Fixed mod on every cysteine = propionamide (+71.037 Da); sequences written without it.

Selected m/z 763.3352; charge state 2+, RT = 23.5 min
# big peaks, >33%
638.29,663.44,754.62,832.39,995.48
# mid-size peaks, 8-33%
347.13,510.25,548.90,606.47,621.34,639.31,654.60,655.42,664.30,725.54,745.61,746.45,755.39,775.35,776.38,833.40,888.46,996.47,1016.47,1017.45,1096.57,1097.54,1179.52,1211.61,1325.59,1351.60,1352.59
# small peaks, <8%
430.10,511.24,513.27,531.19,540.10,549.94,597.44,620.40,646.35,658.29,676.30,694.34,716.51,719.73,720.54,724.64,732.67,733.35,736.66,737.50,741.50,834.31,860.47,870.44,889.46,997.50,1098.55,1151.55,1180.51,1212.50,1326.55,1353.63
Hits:
- SINDTYGHQYGDR [99%]
Modified residues: none
Theoretical neutral mass: 1524.6593 Da
Precursor mass error: -2.3 ppm
Bonds covered: 10 of 12
Residues whose order the peaks leave open: S1-I2, G11-D12
Matched peaks: y3 347.13; y4 510.25; y5 638.29; y6 775.35; y7 832.39; y8 995.48; y9 1096.57; y9++ 548.90; y10 1211.61; y10++ 606.47; y11 1325.59; y11++ 663.44; b4 430.10; b5 531.19; b6 694.34; b8 888.46; b9 1016.47; b10 1179.52; b12 1351.60; y5-H2O 620.40; y5-NH3 621.34; b5-H2O 513.27; b6-H2O 676.30; b7-H2O 733.35; b8-H2O 870.44; a8 860.47; a10 1151.55; prec-H2O++ 754.62; y4 isotope 511.24; y5 isotope 639.31; y6 isotope 776.38; y7 isotope 833.40; b8 isotope 889.46; y8 isotope 996.47; b9 isotope 1017.45; y9 isotope 1097.54; b10 isotope 1180.51; y10 isotope 1212.50; y11 isotope 1326.55; b12 isotope 1352.59

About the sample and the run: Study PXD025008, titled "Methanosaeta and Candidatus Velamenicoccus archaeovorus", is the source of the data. Sample conditions: run type: fraction series; organism: Methanosaeta and Candidatus Velamenicoccus archaeovorus (enrichment culture); material: cells; medium: methanogenic medium with limonene as carbon source; extract: 10 000 S pellet (10kS cells); fraction: gel slice 04. The proteins had been digested by trypsin. Acquired on LTQ Orbitrap Velos with CID. The fragment scans are low resolution (about ±0.5 m/z).